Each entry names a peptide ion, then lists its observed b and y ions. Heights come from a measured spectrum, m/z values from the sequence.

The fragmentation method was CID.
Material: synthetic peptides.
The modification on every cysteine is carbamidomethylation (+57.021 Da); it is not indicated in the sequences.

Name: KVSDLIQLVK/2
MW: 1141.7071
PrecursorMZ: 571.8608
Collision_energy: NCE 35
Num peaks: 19
228.171 7 b2
246.181 5 y2
359.265 7 y3
392.732 2 b7(2+)
430.230 18 b4
449.274 3 b8(2+)
458.279 1 y8(2+)
487.324 12 y4
498.808 1 b9(2+)
543.314 17 b5
600.408 14 y5
656.398 9 b6
713.492 28 y6
784.456 11 b7
828.519 9 y7
897.540 18 b8
915.551 100 y8
996.609 29 b9
1014.619 65 y9

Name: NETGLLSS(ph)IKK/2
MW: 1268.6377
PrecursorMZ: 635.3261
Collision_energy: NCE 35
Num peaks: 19
244.093 8 b2
275.208 2 y2
345.140 2 b3
388.292 3 y3
402.162 1 b4
434.749 3 y7(2+)
463.260 3 y8(2+)
513.783 7 y9(2+)
515.246 5 b5
555.290 6 y4
562.273 1 b10(2+)
578.305 100 y10(2+)
628.330 2 b6
642.322 1 y5
755.406 10 y6
868.490 2 y7
925.512 8 y8
1026.559 13 y9
1123.539 3 b10

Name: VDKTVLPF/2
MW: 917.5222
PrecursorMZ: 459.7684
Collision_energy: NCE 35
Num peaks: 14
215.103 9 b2
263.139 100 y2
328.703 2 b6(2+)
343.198 8 b3
352.721 3 y6(2+)
376.223 21 y3
377.229 15 b7(2+)
410.234 15 y7(2+)
444.245 13 b4
543.314 14 b5
576.339 1 y5
656.398 93 b6
704.434 22 y6
819.461 7 y7

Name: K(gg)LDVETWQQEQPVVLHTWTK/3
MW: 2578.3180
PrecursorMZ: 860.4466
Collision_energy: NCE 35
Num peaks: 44
356.229 11 b2
434.240 5 y3
442.753 2 y7(2+)
471.256 11 b3
493.751 1 b7(2+)
535.287 12 y4
540.814 28 y9(2+)
557.780 2 b8(2+)
570.325 15 b4
604.843 2 y10(2+)
621.809 4 b9(2+)
669.364 4 y11(2+)
672.346 19 y5
686.331 8 b10(2+)
699.367 16 b5
733.394 8 y12(2+)
750.360 7 b11(2+)
785.430 29 y6
797.423 6 y13(2+)
798.886 3 b12(2+)
800.415 14 b6
848.420 8 b13(2+)
884.499 19 y7
890.462 11 y14(2+)
897.955 3 b14(2+)
940.986 21 y15(2+)
983.567 7 y8
986.494 18 b7
1005.508 23 y16(2+)
1023.026 4 b16(2+)
1055.042 30 y17(2+)
1073.550 6 b17(2+)
1080.620 88 y9
1112.555 100 y18(2+)
1114.553 17 b8
1166.590 2 b18(2+)
1169.097 8 y19(2+)
1208.679 11 y10
1217.114 5 b19(2+)
1242.611 6 b9
1337.721 6 y11
1371.654 7 b10
1465.780 2 y12
1499.713 12 b11

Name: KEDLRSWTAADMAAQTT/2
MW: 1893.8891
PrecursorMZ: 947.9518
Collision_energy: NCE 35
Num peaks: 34
349.172 3 y3
373.172 15 b3
420.209 1 y4
486.256 2 b4
491.246 2 y5
544.280 7 b9(2+)
622.286 11 y6
637.312 6 b11(2+)
642.357 8 b5
702.832 6 b12(2+)
729.389 9 b6
737.313 3 y7
738.351 14 b13(2+)
773.870 19 b14(2+)
808.351 4 y8
819.383 2 y15(2+)
837.899 100 b15(2+)
879.388 48 y9
883.904 6 y16(2+)
888.423 94 b16(2+)
915.468 20 b7
980.435 2 y10
1016.516 12 b8
1087.553 18 b9
1158.590 22 b10
1166.515 2 y11
1273.617 57 b11
1404.658 15 b12
1409.648 3 y13
1475.695 20 b13
1522.732 28 y14
1546.732 20 b14
1637.759 4 y15
1766.801 2 y16

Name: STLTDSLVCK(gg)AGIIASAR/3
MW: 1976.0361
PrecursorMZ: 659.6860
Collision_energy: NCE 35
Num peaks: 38
246.156 6 y2
302.171 2 b3
315.700 3 y6(2+)
333.188 27 y3
344.211 2 y7(2+)
379.730 1 y8(2+)
403.219 9 b4
404.225 69 y4
500.799 19 y9(2+)
517.309 100 y5
518.246 28 b5
580.814 24 y10(2+)
605.278 8 b6
610.303 14 b10(2+)
630.393 57 y6
645.822 34 b11(2+)
674.332 11 b12(2+)
686.890 6 y12(2+)
687.415 73 y7
718.362 18 b7
730.406 61 y13(2+)
758.452 19 y8
787.416 19 b14(2+)
787.920 62 y14(2+)
817.430 20 b8
822.935 18 b15(2+)
838.443 32 y15(2+)
866.451 18 b16(2+)
894.985 63 y16(2+)
901.969 3 b17(2+)
945.509 2 y17(2+)
977.461 10 b9
1000.590 1 y9
1160.620 1 y10
1219.599 2 b10
1290.636 2 b11
1347.657 2 b12
1460.741 1 b13

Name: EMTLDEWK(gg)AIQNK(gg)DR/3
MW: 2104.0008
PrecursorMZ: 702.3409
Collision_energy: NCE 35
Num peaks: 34
261.090 6 b2
266.646 2 y3(2+)
290.146 14 y2
323.667 5 y4(2+)
362.138 2 b3
387.696 15 y5(2+)
444.238 39 y6(2+)
475.222 2 b4
479.757 46 y7(2+)
532.284 20 y3
574.258 5 b8(2+)
590.249 4 b5
600.826 55 y8(2+)
609.777 11 b9(2+)
646.327 68 y4
666.319 6 b10(2+)
693.865 59 y9(2+)
719.292 2 b6
730.348 4 b11(2+)
758.387 76 y10(2+)
774.385 95 y5
787.369 3 b12(2+)
815.900 100 y11(2+)
872.442 23 y12(2+)
887.469 47 y6
905.371 4 b7
908.438 5 b13(2+)
922.966 47 y13(2+)
958.506 27 y7
965.952 4 b14(2+)
988.486 3 y14(2+)
1147.509 2 b8
1200.644 32 y8
1218.546 3 b9